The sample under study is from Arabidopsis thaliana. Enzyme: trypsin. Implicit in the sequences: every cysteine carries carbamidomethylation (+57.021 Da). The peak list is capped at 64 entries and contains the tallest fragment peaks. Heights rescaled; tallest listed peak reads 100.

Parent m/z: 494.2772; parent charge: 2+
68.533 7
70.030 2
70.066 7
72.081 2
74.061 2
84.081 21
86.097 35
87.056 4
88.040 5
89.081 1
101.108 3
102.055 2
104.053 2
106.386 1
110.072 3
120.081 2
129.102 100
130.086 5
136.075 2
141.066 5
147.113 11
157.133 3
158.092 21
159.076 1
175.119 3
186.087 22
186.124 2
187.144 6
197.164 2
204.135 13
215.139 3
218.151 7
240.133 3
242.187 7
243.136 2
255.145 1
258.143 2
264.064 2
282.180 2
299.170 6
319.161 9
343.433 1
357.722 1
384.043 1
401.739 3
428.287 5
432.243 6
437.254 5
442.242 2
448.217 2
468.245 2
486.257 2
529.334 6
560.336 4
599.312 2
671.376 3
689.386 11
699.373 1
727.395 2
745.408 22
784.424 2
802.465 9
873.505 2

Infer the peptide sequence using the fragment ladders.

Precursor (2+) at m/z 494.2772: neutral mass 986.540 Da.

Stepping through the y ions from the C-terminus, beginning from water plus a proton (19.018):
y1 147.113: +128.095 = K
y2 204.135: +57.022 = G
y3 319.161: +115.026 = a mass that would fit D
y4 432.243: +113.082 = L/I
y5 560.336: +128.093 = K
y6 689.386: +129.050 = E
y7 802.465: +113.079 = L/I
y8 873.505: +71.040 = A
Remaining mass between the last y ion and MH+: 114.04 = N

From a start of one proton (1.007), the b ions read from the N-terminal end:
b2 186.087: +185.080 = possibly A + N, or G + Q
b3 299.170: +113.083 = L/I
b 784.424: +485.254 = a gap, not read here
Last b -> MH+ - H2O (whole peptide): 185.11 = possibly G + K

From these steps alone: NALEKL(115.026 Da)GK. Each L may be isoleucine.

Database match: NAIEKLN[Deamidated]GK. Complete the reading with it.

115.026: N[Deamidated], 115.027 by calculation
Calculated mass 986.540 Da; observed 986.540 Da.

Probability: 0.99
Peak identities:
ion	m/z
y_1	147.113
y_2	204.135
y_3	319.161
y_4	432.243
y_5	560.336
y_6	689.386
y_7	802.465
y_7(2+)	401.739
y_8	873.505
y_8(2+)	437.254
b_2	186.087
b_3	299.170
b_7	784.424
y_1-18	129.102
y_1-17	130.086
y_2-18	186.124
y_6-18	671.376
a_1	87.056
a_2	158.092
internal EKLN[Deamidated]	486.257
imm. K-17	84.081
imm. L/I	86.097
imm. K	101.108
imm. E	102.055